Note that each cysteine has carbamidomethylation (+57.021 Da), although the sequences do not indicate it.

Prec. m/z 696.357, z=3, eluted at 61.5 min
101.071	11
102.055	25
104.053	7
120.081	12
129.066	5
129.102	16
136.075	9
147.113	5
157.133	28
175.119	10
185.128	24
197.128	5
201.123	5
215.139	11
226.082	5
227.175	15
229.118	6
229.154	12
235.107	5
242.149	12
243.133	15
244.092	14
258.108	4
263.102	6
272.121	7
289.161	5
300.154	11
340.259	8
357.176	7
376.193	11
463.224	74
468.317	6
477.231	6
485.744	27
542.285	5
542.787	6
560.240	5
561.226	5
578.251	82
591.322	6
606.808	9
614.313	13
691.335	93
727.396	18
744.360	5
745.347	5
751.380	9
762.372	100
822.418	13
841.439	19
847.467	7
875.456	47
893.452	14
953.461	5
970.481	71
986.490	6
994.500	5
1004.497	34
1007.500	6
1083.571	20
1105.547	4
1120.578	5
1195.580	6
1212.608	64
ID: unassigned
Measured neutral mass: 2086.049 Da

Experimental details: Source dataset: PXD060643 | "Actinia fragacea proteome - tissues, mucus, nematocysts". Species: Actinia fragacea. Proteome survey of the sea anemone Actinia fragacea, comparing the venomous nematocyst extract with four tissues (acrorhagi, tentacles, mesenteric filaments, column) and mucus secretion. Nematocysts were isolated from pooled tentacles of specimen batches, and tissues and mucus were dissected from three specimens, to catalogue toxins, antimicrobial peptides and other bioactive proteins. Sample details: extract: SDT buffer protein extract, trypsin digest. The sample was digested using trypsin. Instrument: Q Exactive HF.